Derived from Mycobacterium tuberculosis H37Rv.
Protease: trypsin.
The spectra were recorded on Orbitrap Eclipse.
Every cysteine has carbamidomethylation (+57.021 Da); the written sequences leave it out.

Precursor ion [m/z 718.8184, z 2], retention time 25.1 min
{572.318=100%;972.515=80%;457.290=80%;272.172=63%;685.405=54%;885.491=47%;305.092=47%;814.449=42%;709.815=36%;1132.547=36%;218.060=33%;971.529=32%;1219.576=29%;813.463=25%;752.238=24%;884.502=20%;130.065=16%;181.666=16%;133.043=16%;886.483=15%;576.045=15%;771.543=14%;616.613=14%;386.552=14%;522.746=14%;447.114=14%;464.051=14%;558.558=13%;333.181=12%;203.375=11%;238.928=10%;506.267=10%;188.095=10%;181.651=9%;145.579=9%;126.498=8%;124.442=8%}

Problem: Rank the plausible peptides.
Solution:
1. CGSCSAEIN[+0.9840]GKPR (98%)

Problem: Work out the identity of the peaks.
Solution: 133.043 = a(1); 218.060 = b(2); 272.172 = y(2); 305.092 = b(3); 447.114 = b(4)-18; 457.290 = y(4); 572.318 = y(5); 685.405 = y(6); 709.815 = p-18^2+; 752.238 = b(7); 814.449 = y(7); 885.491 = y(8); 972.515 = y(9); 1132.547 = y(10); 1219.576 = y(11)

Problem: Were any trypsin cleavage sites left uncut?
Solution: No, none.

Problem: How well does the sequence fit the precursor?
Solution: Compared with the calculated m/z (718.8165), the error amounts to +2.7 ppm.

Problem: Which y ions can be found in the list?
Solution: y2, y4, y5, y6, y7, y8, y9, y10 and y11.